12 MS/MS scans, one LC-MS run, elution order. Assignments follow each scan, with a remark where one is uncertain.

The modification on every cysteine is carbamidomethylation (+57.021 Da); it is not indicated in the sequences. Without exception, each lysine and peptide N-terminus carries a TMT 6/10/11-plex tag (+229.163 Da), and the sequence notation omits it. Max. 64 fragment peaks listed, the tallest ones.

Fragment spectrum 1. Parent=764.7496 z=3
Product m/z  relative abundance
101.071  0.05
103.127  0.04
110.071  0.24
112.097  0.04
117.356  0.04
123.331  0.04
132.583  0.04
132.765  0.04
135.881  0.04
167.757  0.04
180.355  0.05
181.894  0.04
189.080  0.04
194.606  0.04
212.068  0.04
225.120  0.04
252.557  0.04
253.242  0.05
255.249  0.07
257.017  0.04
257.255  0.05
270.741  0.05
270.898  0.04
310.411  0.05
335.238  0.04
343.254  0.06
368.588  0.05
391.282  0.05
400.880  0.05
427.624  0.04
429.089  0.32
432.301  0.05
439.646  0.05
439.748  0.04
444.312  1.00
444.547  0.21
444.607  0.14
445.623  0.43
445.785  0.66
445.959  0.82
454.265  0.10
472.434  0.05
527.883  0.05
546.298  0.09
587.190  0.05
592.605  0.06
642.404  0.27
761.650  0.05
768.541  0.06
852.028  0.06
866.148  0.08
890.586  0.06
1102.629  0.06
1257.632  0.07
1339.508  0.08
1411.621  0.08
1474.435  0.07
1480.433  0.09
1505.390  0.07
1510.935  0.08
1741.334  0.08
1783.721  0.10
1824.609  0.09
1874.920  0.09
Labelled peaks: [(101.071, "immonium Q"), (110.071, "immonium H"), (343.254, "b1"), (454.265, "b6(2+)"), (546.298, "y5"), (642.404, "b4"), (1257.632, "y11")]
First choice: ITPTHQQQQVQLDAQTAR
Estimated confidence: 90%
Next best: none in contention

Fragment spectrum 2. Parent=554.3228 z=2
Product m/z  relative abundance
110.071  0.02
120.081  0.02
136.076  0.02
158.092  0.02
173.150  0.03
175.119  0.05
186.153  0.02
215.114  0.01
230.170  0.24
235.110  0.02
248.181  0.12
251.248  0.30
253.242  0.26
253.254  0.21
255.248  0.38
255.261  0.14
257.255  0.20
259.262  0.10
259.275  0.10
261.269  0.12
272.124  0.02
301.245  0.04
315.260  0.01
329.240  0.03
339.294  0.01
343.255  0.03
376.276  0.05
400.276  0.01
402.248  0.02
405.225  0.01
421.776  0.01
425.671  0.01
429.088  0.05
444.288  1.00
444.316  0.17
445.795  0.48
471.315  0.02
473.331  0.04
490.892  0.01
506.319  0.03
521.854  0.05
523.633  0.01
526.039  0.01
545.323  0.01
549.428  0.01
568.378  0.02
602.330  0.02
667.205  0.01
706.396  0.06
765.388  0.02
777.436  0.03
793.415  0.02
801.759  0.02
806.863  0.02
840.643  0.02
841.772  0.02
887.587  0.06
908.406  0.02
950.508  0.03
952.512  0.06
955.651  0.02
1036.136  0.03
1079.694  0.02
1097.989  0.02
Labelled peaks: [(136.076, "immonium Y"), (158.092, "y1-NH3"), (175.119, "y1"), (215.114, "y2-NH3"), (230.170, "intact tag"), (315.260, "a1"), (343.255, "b1"), (402.248, "y4"), (506.319, "b2"), (545.323, "p-H2O(2+)"), (602.330, "y6"), (706.396, "b4"), (765.388, "y7"), (777.436, "b5")]
First choice: LYAEAVGR
Estimated confidence: 90%
Next best: none in contention

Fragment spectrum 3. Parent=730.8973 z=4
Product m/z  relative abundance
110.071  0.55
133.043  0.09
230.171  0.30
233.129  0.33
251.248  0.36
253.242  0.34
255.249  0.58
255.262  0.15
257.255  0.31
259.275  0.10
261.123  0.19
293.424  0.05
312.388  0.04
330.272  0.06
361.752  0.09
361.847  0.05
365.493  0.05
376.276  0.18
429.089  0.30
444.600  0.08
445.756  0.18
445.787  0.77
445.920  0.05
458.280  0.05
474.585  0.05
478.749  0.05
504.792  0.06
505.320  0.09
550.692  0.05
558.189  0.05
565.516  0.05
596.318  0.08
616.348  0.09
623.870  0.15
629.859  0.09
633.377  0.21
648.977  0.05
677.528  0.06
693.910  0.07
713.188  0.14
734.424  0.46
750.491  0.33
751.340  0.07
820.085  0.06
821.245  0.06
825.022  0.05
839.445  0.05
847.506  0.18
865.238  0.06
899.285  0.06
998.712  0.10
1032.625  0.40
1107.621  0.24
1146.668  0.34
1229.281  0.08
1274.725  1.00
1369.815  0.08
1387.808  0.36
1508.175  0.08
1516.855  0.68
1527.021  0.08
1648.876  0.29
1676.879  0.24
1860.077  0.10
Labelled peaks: [(110.071, "immonium H"), (133.043, "immonium C(cam)"), (230.171, "intact tag"), (233.129, "int. PY-CO"), (261.123, "int. PY"), (376.276, "y1"), (505.320, "y2"), (616.348, "y3-NH3"), (633.377, "y3"), (734.424, "y4"), (750.491, "b2"), (847.506, "y5"), (1032.625, "b5"), (1107.621, "y7"), (1146.668, "b6"), (1274.725, "b7"), (1387.808, "b8"), (1516.855, "b9"), (1676.879, "b10")]
First choice: YKPANNQIECHPYLTQEK
Estimated confidence: 99%
Next best: none in contention

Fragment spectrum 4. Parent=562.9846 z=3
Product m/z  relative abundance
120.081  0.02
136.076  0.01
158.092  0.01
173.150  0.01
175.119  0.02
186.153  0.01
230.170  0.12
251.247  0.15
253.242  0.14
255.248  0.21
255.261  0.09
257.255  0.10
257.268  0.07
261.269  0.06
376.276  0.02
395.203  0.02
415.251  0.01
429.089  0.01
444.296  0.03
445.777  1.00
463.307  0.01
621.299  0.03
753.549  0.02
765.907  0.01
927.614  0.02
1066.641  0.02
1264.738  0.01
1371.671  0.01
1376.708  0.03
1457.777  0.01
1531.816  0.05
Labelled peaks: [(120.081, "immonium F"), (136.076, "immonium Y"), (158.092, "y1-NH3"), (175.119, "y1"), (230.170, "intact tag"), (395.203, "y3"), (415.251, "b2"), (621.299, "y5"), (1066.641, "b5")]
First choice: QGFFKPEYGR
Estimated confidence: 90%
Next best: none in contention

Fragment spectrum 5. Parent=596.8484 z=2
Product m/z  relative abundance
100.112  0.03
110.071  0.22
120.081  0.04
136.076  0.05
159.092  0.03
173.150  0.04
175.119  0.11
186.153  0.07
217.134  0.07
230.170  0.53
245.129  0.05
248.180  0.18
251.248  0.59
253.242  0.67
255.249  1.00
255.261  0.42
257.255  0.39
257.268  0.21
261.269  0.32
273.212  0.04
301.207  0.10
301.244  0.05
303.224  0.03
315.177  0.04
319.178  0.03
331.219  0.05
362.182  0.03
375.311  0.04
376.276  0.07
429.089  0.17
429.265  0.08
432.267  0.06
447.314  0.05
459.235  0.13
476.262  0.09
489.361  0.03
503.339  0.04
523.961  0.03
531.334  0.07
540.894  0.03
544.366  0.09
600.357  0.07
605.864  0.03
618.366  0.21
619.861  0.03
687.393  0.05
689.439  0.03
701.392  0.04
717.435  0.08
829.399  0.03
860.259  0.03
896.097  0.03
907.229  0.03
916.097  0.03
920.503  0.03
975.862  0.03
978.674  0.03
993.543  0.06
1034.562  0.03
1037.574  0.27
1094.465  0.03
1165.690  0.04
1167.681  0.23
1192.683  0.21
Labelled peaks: [(120.081, "immonium F"), (175.119, "y1"), (230.170, "intact tag"), (303.224, "a1"), (331.219, "b1"), (362.182, "y3-NH3"), (432.267, "b2"), (459.235, "y4-NH3"), (476.262, "y4"), (503.339, "a3"), (531.334, "b3"), (600.357, "b4-H2O"), (618.366, "b4"), (689.439, "a5"), (717.435, "b5"), (1192.683, "p")]
First choice: TTVSVPFGR
Estimated confidence: 90%
Next best: none in contention

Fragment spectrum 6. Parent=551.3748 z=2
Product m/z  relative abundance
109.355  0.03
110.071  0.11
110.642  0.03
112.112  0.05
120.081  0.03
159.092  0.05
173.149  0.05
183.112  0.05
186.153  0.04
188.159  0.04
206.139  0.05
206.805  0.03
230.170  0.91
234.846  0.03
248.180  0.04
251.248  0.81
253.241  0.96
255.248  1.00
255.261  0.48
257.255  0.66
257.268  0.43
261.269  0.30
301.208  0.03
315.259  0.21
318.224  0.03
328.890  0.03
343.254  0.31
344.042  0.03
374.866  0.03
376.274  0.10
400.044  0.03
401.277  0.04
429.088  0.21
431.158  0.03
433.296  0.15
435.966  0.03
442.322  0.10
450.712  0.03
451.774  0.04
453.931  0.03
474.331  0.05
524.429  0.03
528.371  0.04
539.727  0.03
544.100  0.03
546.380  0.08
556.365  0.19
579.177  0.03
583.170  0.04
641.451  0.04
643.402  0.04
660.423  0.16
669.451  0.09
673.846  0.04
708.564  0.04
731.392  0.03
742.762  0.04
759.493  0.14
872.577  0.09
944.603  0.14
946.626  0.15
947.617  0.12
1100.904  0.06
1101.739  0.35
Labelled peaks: [(230.170, "intact tag"), (315.259, "a1"), (343.254, "b1"), (376.274, "y1"), (442.322, "b2"), (528.371, "y3-H2O"), (546.380, "y3"), (556.365, "b4"), (643.402, "y5-NH3"), (660.423, "y5"), (759.493, "y6"), (1101.739, "p")]
First choice: LVGGAVK
Estimated confidence: 85%
Next best: none in contention

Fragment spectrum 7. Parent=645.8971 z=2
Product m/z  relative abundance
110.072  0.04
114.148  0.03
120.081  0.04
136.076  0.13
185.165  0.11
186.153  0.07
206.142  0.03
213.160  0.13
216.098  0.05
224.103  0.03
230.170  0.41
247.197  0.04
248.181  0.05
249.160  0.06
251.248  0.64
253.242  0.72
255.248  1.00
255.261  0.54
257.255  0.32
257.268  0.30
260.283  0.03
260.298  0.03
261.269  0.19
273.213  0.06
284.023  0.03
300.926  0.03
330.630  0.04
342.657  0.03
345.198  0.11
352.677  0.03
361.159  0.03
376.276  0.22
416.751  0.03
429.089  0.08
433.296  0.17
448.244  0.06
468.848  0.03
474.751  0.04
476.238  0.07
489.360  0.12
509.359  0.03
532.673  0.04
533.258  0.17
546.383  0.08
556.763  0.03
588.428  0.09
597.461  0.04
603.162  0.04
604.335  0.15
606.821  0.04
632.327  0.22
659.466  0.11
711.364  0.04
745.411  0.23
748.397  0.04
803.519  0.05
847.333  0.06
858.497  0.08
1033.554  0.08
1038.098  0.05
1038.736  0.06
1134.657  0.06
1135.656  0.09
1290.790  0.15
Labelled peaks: [(230.170, "intact tag"), (345.198, "b1"), (376.276, "y1"), (433.296, "y2"), (448.244, "a2"), (476.238, "b2"), (533.258, "b3"), (546.383, "y3"), (604.335, "a4"), (632.327, "b4"), (659.466, "y4"), (745.411, "b5"), (858.497, "b6"), (1290.790, "p")]
First choice: DMGVLIGK
Estimated confidence: 99%
Next best: none in contention

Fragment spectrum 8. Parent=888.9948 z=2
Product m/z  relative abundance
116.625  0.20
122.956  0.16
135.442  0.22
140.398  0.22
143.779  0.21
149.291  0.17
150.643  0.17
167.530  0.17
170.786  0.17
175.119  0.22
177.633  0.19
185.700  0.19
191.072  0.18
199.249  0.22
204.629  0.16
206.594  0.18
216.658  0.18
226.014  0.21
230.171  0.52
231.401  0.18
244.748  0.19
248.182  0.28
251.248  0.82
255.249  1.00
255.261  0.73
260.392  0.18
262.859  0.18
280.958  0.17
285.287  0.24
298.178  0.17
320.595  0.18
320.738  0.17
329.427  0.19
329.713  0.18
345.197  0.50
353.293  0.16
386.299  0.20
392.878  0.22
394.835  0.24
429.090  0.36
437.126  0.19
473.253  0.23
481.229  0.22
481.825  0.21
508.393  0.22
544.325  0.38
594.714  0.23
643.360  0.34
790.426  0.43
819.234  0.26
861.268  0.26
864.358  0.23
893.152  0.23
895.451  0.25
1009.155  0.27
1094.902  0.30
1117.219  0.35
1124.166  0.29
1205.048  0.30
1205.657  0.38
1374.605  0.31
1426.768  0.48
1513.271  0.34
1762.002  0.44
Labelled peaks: [(175.119, "y1"), (230.171, "intact tag"), (345.197, "b1"), (473.253, "b2"), (544.325, "a3"), (643.360, "b4"), (790.426, "b5"), (1205.657, "y13")]
First choice: DQVAFITGGGSGIGLR
Estimated confidence: 90%
Next best: none in contention

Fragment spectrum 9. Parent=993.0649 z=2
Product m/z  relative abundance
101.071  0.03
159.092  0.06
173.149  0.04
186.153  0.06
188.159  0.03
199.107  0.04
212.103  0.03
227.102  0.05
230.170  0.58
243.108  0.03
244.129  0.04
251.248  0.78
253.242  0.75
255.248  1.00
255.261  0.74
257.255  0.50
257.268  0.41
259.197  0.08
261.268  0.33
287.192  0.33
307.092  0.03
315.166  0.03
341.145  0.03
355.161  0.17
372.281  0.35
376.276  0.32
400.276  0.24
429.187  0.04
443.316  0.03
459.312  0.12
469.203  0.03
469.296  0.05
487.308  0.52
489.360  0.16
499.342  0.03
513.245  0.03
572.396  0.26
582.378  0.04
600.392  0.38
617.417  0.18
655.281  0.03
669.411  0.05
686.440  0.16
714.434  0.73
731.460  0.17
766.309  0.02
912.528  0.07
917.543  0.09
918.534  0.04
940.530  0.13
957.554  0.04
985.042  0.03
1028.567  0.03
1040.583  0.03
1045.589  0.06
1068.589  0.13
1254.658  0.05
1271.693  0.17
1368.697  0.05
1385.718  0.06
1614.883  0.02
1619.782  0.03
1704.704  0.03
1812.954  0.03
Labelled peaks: [(101.071, "immonium Q"), (159.092, "immonium W"), (199.107, "int. PE-CO"), (212.103, "int. NP"), (227.102, "int. PE"), (230.170, "intact tag"), (243.108, "int. NQ"), (259.197, "a1"), (287.192, "b1"), (315.166, "int. SLN"), (341.145, "int. NPE"), (355.161, "int. PEQ"), (372.281, "a2"), (376.276, "y1"), (400.276, "b2"), (429.187, "int. QWN"), (459.312, "a3"), (469.203, "int. NPEQ"), (469.296, "b3-H2O"), (487.308, "b3"), (489.360, "y2"), (572.396, "a4"), (582.378, "b4-H2O"), (600.392, "b4"), (617.417, "y3"), (655.281, "int. PEQWN"), (686.440, "a5"), (714.434, "b5"), (731.460, "y4"), (912.528, "a7"), (917.543, "y5"), (940.530, "b7"), (1028.567, "y6-NH3"), (1068.589, "b8"), (1254.658, "b9"), (1271.693, "y8")]
First choice: GISLNPEQWNQLK
Estimated confidence: 99%
Next best: none in contention

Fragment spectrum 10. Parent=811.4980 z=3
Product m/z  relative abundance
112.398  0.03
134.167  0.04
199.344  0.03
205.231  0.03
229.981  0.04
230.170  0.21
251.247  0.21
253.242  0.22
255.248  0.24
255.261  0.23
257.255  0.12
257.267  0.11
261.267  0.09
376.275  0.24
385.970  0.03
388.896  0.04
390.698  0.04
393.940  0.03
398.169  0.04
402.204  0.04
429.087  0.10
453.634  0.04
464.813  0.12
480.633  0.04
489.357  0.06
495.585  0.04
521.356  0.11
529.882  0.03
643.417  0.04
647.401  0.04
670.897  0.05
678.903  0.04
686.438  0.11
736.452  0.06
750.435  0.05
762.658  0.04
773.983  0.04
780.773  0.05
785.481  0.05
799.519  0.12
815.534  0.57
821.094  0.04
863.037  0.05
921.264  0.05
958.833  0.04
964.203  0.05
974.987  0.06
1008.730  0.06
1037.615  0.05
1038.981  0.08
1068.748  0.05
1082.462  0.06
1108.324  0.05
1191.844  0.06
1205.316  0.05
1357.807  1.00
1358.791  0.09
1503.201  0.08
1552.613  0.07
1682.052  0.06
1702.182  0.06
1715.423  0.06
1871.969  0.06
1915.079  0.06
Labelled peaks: [(230.170, "intact tag"), (376.275, "y1"), (464.813, "b4(2+)"), (489.357, "y2"), (521.356, "b5(2+)"), (670.897, "b8-NH3(2+)"), (686.438, "y4-CH4SO"), (750.435, "y4"), (785.481, "b10(2+)"), (799.519, "y5-CH4SO"), (815.534, "b3"), (1357.807, "b8")]
First choice: KLDILSNDLVINM(ox)IK
Estimated confidence: 90%
Next best: KLDILSNDLVINM(ox)LK, probability 10%
These differ only by I and L, which have the same mass.

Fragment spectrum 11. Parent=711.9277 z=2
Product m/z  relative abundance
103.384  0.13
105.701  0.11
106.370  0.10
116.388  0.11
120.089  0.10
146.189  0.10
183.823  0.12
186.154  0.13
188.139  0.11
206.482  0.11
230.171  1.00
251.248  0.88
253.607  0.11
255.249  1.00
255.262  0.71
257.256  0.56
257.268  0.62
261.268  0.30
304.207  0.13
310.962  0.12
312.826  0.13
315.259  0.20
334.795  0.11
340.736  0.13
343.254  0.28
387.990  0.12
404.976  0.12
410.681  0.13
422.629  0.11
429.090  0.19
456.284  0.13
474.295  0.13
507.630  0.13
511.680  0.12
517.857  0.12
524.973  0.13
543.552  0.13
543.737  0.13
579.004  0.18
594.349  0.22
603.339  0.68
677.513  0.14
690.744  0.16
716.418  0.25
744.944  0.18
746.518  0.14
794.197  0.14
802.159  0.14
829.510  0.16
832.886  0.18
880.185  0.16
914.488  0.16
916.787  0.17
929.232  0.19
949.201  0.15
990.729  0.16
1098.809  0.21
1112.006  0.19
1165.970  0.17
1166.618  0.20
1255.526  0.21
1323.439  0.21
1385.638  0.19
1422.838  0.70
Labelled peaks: [(230.171, "intact tag"), (315.259, "a1"), (343.254, "b1"), (456.284, "b2-H2O"), (474.295, "b2"), (594.349, "y3"), (603.339, "b3"), (716.418, "b4"), (829.510, "b5"), (1422.838, "p")]
First choice: LMEILMSK
Estimated confidence: 90%
Next best: none in contention

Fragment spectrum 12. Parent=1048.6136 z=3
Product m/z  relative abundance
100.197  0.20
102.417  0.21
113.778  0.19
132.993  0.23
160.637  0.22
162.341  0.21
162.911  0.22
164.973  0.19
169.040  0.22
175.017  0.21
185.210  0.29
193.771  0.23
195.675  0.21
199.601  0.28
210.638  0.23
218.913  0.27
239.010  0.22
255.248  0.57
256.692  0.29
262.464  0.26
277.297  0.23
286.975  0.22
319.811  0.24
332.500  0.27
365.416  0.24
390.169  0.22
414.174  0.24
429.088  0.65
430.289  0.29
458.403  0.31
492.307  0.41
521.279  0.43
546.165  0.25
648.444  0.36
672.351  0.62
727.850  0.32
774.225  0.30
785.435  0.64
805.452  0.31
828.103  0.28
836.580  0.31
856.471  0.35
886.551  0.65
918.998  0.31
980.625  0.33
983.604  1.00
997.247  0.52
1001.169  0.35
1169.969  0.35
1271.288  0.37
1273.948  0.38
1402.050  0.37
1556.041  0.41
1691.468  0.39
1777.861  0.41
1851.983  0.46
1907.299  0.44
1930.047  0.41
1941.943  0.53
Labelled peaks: [(430.289, "y2-NH3"), (492.307, "y7(2+)"), (672.351, "b4"), (785.435, "b5"), (856.471, "b6"), (886.551, "y6"), (983.604, "y7"), (1851.983, "b16")]
First choice: QANELAQTVNQGLIAAPLVPPQITAK
Estimated confidence: 60%
Next best: none in contention

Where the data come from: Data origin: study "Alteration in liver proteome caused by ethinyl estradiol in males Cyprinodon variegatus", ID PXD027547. The sample material stems from Cyprinodon variegatus. Liver proteins extracted in urea/thiourea/CHAPS by sonication, acetone precipitated, trypsin digested, TMT10-plex labelled, pooled, high-pH reversed-phase fractionated into 8 fractions; nanoLC (EASY-nLC) ESI-MS/MS on LTQ Orbitrap Elite. Experimental condition: run type: fraction series; material: liver; sex: male; TMT mix: 5 ethinyl estradiol 100 ng/L pools and 5 solvent control (DMSO) pools; time: 7 days exposure. Enzymatic digestion was performed using trypsin. Instrument | LTQ Orbitrap Elite.